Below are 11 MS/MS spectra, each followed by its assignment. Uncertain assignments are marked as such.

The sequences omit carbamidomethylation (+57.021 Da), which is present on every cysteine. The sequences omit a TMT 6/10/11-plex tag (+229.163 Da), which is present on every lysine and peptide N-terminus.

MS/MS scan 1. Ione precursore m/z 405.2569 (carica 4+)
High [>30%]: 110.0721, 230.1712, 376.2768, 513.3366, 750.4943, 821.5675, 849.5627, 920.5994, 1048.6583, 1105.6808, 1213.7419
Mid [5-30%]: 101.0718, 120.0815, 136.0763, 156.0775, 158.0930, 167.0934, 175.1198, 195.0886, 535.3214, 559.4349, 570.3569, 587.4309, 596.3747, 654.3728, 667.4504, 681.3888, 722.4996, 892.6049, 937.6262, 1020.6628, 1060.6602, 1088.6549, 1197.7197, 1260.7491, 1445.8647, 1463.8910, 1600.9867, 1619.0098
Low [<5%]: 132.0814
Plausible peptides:
- KYVAQGHK (0.99)
Mods: only the fixed ones | Formula: C66[13C]12H127N16[15N]3O17 | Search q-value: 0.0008 | Observed mass: 1616.998 Da
Peak identities:
mz,ion
101.07,imm. Q
110.07,imm. H
136.08,imm. Y
167.09,internal GH-CO
195.09,internal GH
230.17,whole tag
376.28,y1
513.34,y2
559.43,a1
570.36,y3
587.43,b1
681.39,y4-NH3
722.50,a2
750.49,b2
821.57,a3
849.56,b3
892.60,a4
920.60,b4
1020.66,a5
1048.66,b5
1088.65,b6-NH3
1105.68,b6

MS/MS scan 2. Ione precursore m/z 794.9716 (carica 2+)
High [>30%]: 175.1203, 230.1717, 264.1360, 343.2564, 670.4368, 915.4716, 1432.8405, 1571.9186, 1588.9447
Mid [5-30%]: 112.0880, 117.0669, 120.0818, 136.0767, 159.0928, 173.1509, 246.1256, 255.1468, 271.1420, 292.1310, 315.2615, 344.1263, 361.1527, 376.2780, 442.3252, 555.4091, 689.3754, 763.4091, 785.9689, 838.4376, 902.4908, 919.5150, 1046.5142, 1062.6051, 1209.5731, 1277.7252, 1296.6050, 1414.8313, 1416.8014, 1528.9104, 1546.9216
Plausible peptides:
- IVLDASFSPVRR (0.99)
Mods: only the fixed ones | Formula: C69[13C]4H122N19[15N]O19 | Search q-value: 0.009 | Observed mass: 1587.929 Da
Peak identities:
mz,ion
112.09,imm. R-NH3
120.08,imm. F
175.12,y1
230.17,whole tag
315.26,a1
343.26,b1
442.33,b2
555.41,b3
670.44,b4
785.97,prec-H2O++
902.49,y8-NH3
919.52,y8
1062.61,b8
1414.83,b11
1588.94,prec

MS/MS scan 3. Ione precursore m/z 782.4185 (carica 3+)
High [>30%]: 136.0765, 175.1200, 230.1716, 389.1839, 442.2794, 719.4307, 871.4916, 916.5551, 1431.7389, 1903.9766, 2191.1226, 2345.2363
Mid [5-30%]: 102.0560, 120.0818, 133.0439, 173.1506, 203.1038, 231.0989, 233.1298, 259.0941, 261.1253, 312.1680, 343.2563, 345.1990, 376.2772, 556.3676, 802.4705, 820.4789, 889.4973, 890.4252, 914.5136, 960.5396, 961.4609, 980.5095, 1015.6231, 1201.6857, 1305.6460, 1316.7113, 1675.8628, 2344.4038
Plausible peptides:
- DVKDVADDDMILDIGPR (0.99)
Mods: only the fixed ones | Formula: C95[13C]8H171N23[15N]2O34S | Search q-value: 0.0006 | Observed mass: 2344.234 Da
Peak identities:
mz,ion
175.12,y1
230.17,whole tag
312.17,y3-NH3
345.20,b1
442.28,y4
914.51,y8
916.56,b4
1015.62,b5
1201.69,b7
1316.71,b8
1431.74,b9
1675.86,b11
1903.98,b13
2345.24,prec

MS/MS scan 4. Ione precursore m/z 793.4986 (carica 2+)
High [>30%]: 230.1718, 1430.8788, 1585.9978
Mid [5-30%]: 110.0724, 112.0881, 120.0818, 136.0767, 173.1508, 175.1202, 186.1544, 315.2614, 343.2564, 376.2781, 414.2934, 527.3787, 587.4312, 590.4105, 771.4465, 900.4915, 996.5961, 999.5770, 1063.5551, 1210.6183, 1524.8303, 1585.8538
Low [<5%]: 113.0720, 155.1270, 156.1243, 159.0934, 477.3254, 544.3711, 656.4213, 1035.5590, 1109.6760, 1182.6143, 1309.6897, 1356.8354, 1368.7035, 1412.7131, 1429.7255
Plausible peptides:
- KFFDITK (0.95)
Mods: only the fixed ones | Formula: C68[13C]12H127N12[15N]3O17 | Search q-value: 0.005 | Observed mass: 1584.983 Da
Peak identities:
mz,ion
120.08,imm. F
230.17,whole tag
376.28,y1
477.33,y2
587.43,b1
590.41,y3
996.60,b4
999.58,y6
1109.68,b5
1586.00,prec

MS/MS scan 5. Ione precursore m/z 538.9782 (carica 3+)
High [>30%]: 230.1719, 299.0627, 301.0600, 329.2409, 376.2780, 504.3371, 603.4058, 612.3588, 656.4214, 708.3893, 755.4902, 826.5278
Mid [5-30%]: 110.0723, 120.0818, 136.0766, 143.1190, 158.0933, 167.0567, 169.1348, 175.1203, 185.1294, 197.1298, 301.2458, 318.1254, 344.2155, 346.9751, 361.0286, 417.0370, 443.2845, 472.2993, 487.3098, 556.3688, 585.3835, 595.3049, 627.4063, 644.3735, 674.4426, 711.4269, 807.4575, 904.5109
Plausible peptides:
- VPADVPVLFLCR (0.99)
Mods: only the fixed ones | Formula: C72[13C]4H124N17[15N]O18S | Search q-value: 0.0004 | Observed mass: 1613.913 Da
Peak identities:
mz,ion
120.08,imm. F
158.09,y1-NH3
175.12,y1
230.17,whole tag
301.25,a1
318.13,y2-NH3
329.24,b1
595.30,y4
612.36,b4
708.39,y5
711.43,b5
807.46,y6
904.51,y7

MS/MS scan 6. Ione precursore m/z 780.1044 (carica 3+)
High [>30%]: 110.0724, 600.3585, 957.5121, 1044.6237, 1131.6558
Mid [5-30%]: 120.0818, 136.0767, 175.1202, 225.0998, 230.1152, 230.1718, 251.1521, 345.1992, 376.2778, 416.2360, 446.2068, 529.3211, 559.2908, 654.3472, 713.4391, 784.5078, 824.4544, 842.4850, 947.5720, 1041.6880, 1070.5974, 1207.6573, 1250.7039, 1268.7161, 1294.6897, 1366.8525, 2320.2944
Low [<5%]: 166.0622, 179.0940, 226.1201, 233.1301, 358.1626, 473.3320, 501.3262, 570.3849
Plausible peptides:
- DAIALEDIHSPYANIIVVR (0.99)
Mods: only the fixed ones | Formula: C103[13C]4H173N26[15N]O31 | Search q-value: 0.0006 | Observed mass: 2337.291 Da
Peak identities:
mz,ion
110.07,imm. H
136.08,imm. Y
175.12,y1
225.10,internal HS
230.17,whole tag
251.15,internal IH
345.20,b1
358.16,internal LED
416.24,b2
446.21,internal PYAN
501.33,a3
529.32,b3
559.29,internal PYANI
600.36,b4
713.44,b5
784.51,y7
842.49,b6
947.57,y8
957.51,b7
1044.62,y9
1070.60,b8
1131.66,y10
1207.66,b9
1250.70,y11-H2O
1268.72,y11
1294.69,b10

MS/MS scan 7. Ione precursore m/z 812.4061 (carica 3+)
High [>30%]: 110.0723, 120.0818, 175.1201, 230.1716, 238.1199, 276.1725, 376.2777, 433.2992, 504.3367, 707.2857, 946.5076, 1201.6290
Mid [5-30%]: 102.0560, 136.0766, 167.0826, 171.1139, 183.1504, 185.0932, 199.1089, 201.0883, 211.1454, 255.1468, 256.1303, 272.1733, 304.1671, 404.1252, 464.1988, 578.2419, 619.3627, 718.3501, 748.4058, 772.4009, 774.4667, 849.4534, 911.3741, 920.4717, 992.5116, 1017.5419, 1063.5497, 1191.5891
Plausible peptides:
- LEDNAPM[+15.9949]SAGGFAQFYDK (0.60)
Observed mass: 2434.196 Da
Peak identities:
mz,ion
102.06,imm. E
120.08,imm. F
136.08,imm. Y
230.17,whole tag
376.28,y1
772.40,b5

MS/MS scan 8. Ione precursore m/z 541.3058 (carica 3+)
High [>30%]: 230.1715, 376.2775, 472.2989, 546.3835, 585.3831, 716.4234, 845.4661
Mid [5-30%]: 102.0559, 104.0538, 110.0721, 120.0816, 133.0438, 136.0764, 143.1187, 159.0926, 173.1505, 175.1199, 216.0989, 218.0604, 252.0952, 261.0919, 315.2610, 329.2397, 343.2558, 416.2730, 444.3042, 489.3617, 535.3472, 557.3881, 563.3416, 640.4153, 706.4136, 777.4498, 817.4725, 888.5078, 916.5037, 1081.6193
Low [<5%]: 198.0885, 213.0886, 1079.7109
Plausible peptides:
- LEIMEACGIK (0.99)
Mods: only the fixed ones | Formula: C65[13C]8H126N14[15N]2O20S2 | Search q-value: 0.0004 | Observed mass: 1620.896 Da
Peak identities:
mz,ion
102.06,imm. E
104.05,imm. M
133.04,imm. C(cam)
218.06,internal CG
230.17,whole tag
261.09,internal ME
315.26,a1
343.26,b1
376.28,y1
444.30,a2
472.30,b2
489.36,y2
546.38,y3
557.39,a3
585.38,b3
706.41,y4
716.42,b4
777.45,y5
817.47,a5
845.47,b5
888.51,a6
916.50,b6

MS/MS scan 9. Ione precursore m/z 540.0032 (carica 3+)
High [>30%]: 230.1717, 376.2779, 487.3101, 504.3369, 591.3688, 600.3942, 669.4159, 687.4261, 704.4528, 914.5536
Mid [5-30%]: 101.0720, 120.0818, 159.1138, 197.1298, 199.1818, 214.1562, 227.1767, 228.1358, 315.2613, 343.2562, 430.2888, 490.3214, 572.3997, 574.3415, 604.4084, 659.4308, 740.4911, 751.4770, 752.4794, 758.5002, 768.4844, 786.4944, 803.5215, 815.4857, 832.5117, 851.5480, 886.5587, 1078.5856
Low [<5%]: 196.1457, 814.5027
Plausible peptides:
- LSGLSVQISQK (0.99)
Mods: only the fixed ones | Formula: C66[13C]8H130N16[15N]2O21 | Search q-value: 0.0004 | Observed mass: 1616.988 Da
Peak identities:
mz,ion
101.07,imm. Q
228.14,internal VQ
230.17,whole tag
315.26,a1
343.26,b1
376.28,y1
430.29,b2
487.31,b3
504.34,y2
572.40,a4
574.34,y3-NH3
591.37,y3
600.39,b4
659.43,a5
669.42,b5-H2O
687.43,b5
704.45,y4
758.50,a6
768.48,b6-H2O
786.49,b6
814.50,y5-H2O
815.49,y5-NH3
832.51,y5
886.56,a7
914.55,b7

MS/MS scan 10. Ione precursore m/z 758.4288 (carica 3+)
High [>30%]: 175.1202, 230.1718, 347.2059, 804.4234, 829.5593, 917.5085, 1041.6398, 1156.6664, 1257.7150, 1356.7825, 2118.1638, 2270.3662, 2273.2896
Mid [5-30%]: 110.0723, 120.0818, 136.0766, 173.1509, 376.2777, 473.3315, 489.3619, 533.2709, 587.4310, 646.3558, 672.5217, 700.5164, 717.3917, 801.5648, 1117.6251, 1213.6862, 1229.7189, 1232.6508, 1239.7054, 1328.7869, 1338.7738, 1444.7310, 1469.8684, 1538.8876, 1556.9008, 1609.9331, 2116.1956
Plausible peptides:
- KLEPDDTVLSAIADTAR (0.99)
Mods: only the fixed ones | Formula: C93[13C]8H171N23[15N]2O33 | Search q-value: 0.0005 | Observed mass: 2272.265 Da
Peak identities:
mz,ion
175.12,y1
230.17,whole tag
347.21,y3
533.27,y5
587.43,b1
646.36,y6
672.52,a2
700.52,b2
717.39,y7
801.56,a3
804.42,y8
829.56,b3
917.51,y9
1041.64,b5
1117.63,y11
1156.67,b6
1229.72,a7
1232.65,y12
1239.71,b7-H2O
1257.72,b7
1328.79,a8
1338.77,b8-H2O
1356.78,b8
1444.73,y14
1469.87,b9
1538.89,b10-H2O
1556.90,b10
1609.93,b11-H2O
2273.29,prec

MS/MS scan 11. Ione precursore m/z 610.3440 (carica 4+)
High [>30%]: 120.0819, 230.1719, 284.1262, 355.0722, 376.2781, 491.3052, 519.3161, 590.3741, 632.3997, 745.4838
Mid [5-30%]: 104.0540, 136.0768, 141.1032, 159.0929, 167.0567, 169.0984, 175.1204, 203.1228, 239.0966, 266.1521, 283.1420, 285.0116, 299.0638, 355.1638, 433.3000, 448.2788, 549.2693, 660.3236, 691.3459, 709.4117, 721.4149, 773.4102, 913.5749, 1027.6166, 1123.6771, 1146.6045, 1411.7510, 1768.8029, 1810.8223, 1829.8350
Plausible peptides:
- FAALLPANPPAPADAAMVDK (0.99)
Mods: only the fixed ones | Formula: C106[13C]8H182N24[15N]2O30S | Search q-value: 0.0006 | Observed mass: 2437.347 Da
Peak identities:
mz,ion
104.05,imm. M
120.08,imm. F
141.10,internal PA-CO
169.10,internal PA
230.17,whole tag
266.15,internal PPA
283.14,internal PAN
284.13,internal PAD
355.16,internal APAD
376.28,y1
448.28,b2
491.31,y2
519.32,b3
549.27,internal PPAPAD
590.37,y3
632.40,b4
721.41,y4
745.48,b5
913.57,b7
1027.62,b8
1146.60,y9
1411.75,y12

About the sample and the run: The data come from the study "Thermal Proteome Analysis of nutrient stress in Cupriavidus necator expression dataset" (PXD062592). This one is from Cupriavidus necator H16. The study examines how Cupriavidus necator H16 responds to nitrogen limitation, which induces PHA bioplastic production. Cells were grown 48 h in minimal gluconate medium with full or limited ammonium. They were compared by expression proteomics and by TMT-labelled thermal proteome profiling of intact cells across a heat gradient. The peptides result from digestion with trypsin. Instrument of acquisition: Q Exactive. The software merged each recognised isotope cluster into one peak at charge 1.